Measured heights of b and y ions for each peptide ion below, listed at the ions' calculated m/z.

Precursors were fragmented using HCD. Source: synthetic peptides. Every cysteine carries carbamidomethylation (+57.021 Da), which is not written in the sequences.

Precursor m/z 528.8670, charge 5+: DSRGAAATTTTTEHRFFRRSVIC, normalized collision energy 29
905.4625	2 (y14++)
854.9387	1 (y13++)
730.3478	8 (b8)
718.7006	3 (y18+++)
695.0215	18 (y17+++)
671.3425	74 (y16+++)
637.6600	96 (y15+++)
634.3341	1 (y5)
629.3002	41 (b7)
603.9774	100 (y14+++)
570.2949	40 (y13+++)
558.2631	56 (b6)
536.6123	6 (y12+++)
502.9297	1 (y11+++)
487.2259	24 (b5)
459.9155	22 (y10+++)
416.1888	2 (b4)
365.6776	5 (b8++)
359.1674	2 (b3)
315.1537	4 (b7++)
292.1326	1 (y2)
279.6352	7 (b6++)
244.1166	2 (b5++)
179.0485	15 (y1)

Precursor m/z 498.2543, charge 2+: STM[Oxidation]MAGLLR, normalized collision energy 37
807.4216	13 (y7)
660.3862	100 (y6)
529.3456	81 (y5)
458.3085	54 (y4)
401.2871	6 (y3)
336.1224	7 (b3)
288.2030	15 (y2)
189.0870	11 (b2)
175.1190	74 (y1)

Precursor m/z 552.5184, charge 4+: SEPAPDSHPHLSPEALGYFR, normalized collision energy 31
1386.7164	7 (y12)
1289.6637	1 (y11)
1255.5702	1 (b12)
1168.5382	6 (b11)
1152.6047	4 (y10)
1039.5208	13 (y9)
952.4887	15 (y8)
947.4658	7 (y17++)
943.4394	1 (b18++)
911.9472	36 (y16++)
863.4208	3 (y15++)
855.4359	6 (y7)
805.9073	6 (y14++)
776.8550	5 (b15++)
741.3364	2 (b14++)
726.3933	19 (y6)
693.8619	9 (y12++)
655.3562	22 (y5)
645.3355	2 (y11++)
608.3005	9 (y16+++)
584.7727	13 (b11++)
542.2722	100 (y4)
485.2507	14 (y3)
476.7480	13 (y8++)
385.1718	5 (b4)
328.1818	7 (y5++)
322.1874	10 (y2)
314.1347	4 (b3)
271.6397	1 (y4++)
243.1290	2 (y3++)
217.0819	41 (b2)
175.1190	7 (y1)

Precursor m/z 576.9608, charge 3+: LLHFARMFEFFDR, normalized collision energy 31
991.4342	2 (y7)
860.3937	3 (y6)
808.3956	15 (y12++)
751.8535	100 (y11++)
713.3253	4 (y5)
683.3240	95 (y10++)
609.7899	25 (y9++)
584.2827	9 (y4)
573.2999	3 (b9++)
437.2143	3 (y3)
369.7241	3 (b6++)
364.2343	13 (b3)
227.1754	5 (b2)
219.1108	2 (y3++)
175.1190	19 (y1)

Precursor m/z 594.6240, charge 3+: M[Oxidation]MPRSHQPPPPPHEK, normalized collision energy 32
898.4781	51 (y8)
884.3865	78 (b7)
801.4254	68 (y7)
756.3280	59 (b6)
752.3944	38 (y13++)
704.3726	99 (y6)
607.3198	53 (y5)
539.7497	9 (b9++)
510.2671	15 (y4)
491.2233	21 (b8++)
449.7427	97 (y8++)
442.6969	100 (b7++)
413.2143	6 (y3)
401.2163	66 (y7++)
378.6676	9 (b6++)
352.6899	23 (y6++)
279.0832	18 (b2)
276.1554	11 (y2)
147.1128	13 (y1)

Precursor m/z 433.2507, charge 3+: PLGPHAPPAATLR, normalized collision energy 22
933.5265	1 (y9)
838.4570	1 (b9)
796.4676	2 (y8)
725.4304	20 (y7)
670.3671	1 (b7)
628.3777	24 (y6)
600.8460	13 (y12++)
573.3143	36 (b6)
544.3040	17 (y11++)
531.3250	5 (y5)
515.7933	1 (y10++)
502.2773	7 (b5)
467.2669	2 (y9++)
460.2878	6 (y4)
455.2507	1 (b10++)
419.7321	3 (b9++)
398.7374	3 (y8++)
389.2507	3 (y3)
384.2136	1 (b8++)
365.2183	1 (b4)
363.2189	100 (y7++)
335.6872	8 (b7++)
314.6925	6 (y6++)
288.2030	1 (y2)
287.1608	21 (b6++)
268.1656	1 (b3)
251.6423	15 (b5++)
230.6475	1 (y4++)
211.1441	3 (b2)
175.1190	1 (y1)

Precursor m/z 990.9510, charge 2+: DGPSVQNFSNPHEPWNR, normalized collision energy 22
1806.7831	3 (b16)
1525.6931	9 (y12)
1409.6080	38 (b13)
1397.6345	7 (y11)
1283.5916	5 (y10)
1280.5654	7 (b12)
1136.5232	11 (y9)
1049.4912	9 (y8)
1046.4537	14 (b10)
935.4482	45 (y7)
933.4375	99 (y16++)
932.4108	3 (b9)
904.9268	14 (y15++)
845.3788	7 (b8)
838.3954	3 (y6)
812.8844	4 (y13++)
763.3502	10 (y12++)
701.3365	14 (y5)
699.3209	2 (y11++)
698.3104	3 (b7)
584.2675	4 (b6)
572.2939	100 (y4)
475.2412	1 (y3)
456.2089	3 (b5)
357.1405	2 (b4)
289.1619	3 (y2)
175.1190	8 (y1)

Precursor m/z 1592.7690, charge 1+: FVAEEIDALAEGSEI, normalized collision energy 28
1188.5782	17 (b11)
1059.5356	48 (b10)
988.4986	61 (b9)
875.4146	100 (b8)
804.3774	35 (b7)
689.3505	16 (b6)
576.2664	31 (b5)
447.2238	12 (b4)

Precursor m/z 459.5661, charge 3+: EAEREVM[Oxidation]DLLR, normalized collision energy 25
976.4041	1 (b8)
891.4604	1 (y7)
762.4178	3 (y6)
714.3417	3 (b6)
663.3494	78 (y5)
624.3243	17 (y10++)
615.2733	3 (b5)
588.8057	35 (y9++)
524.2844	18 (y8++)
516.3140	100 (y4)
431.1922	1 (b7++)
401.2871	26 (y3)
381.7126	5 (y6++)
357.6745	1 (b6++)
332.1783	20 (y5++)
288.2030	38 (y2)
258.6606	1 (y4++)
201.1472	1 (y3++)
201.0870	3 (b2)
175.1190	9 (y1)

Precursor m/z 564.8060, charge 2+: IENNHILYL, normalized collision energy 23
1015.5208	13 (y8)
997.5101	38 (b8)
886.4781	21 (y7)
834.4468	100 (b7)
772.4352	1 (y6)
721.3628	29 (b6)
658.3923	2 (y5)
608.2787	10 (b5)
521.3334	1 (y4)
508.2640	1 (y8++)
499.2587	22 (b8++)
471.2198	1 (b4)
417.7271	16 (b7++)
408.2493	3 (y3)
361.1850	6 (b6++)
357.1768	1 (b3)
304.6430	1 (b5++)
295.1652	83 (y2)
243.1339	19 (b2)
132.1019	25 (y1)

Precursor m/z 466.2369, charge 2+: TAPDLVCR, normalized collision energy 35
759.3818	59 (y6)
662.3290	74 (y5)
547.3021	64 (y4)
434.2180	26 (y3)
380.1945	100 (y6++)
335.1496	13 (y2)
270.1448	3 (b3)
175.1190	42 (y1)
173.0921	27 (b2)

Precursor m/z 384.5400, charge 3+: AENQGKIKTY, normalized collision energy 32
837.4828	13 (y7)
709.4243	76 (y6)
540.7878	17 (y9++)
524.3079	38 (y4)
476.2665	25 (y8++)
419.2451	19 (y7++)
411.2238	65 (y3)
355.2158	14 (y6++)
283.1288	80 (y2)
201.0870	38 (b2)
182.0812	100 (y1)

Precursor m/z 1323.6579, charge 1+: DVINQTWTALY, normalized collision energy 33
1142.5841	2 (b10)
1029.5000	9 (b9)
958.4629	10 (b8)
882.4356	4 (y7)
857.4152	14 (b7)
754.3770	5 (y6)
671.3359	100 (b6)
653.3293	78 (y5)
570.2882	89 (b5)
442.2296	80 (b4)
366.2024	4 (y3)
328.1867	93 (b3)
295.1652	14 (y2)
215.1026	87 (b2)
182.0812	5 (y1)

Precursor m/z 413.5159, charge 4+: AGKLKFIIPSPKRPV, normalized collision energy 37
1153.7092	2 (y10)
1006.6407	2 (y9)
893.5567	6 (y8)
871.5764	1 (b8)
780.4727	100 (y7)
758.4923	5 (b7)
697.9478	1 (y12++)
683.4199	34 (y6)
645.4083	5 (b6)
641.4057	1 (y11++)
596.3879	87 (y5)
577.3582	2 (y10++)
527.3397	1 (y14+++)
503.8240	1 (y9++)
499.3351	26 (y4)
498.3398	5 (b5)
447.2820	12 (y8++)
436.2918	2 (b8++)
390.7400	40 (y7++)
379.7498	5 (b7++)
371.2401	23 (y3)
370.2449	24 (b4)
342.2136	18 (y6++)
323.2078	4 (b6++)
298.6976	39 (y5++)
257.1608	9 (b3)
250.1712	2 (y4++)
249.6736	1 (b5++)
215.1390	8 (y2)
186.1237	33 (y3++)
129.0659	6 (b2)
118.0863	1 (y1)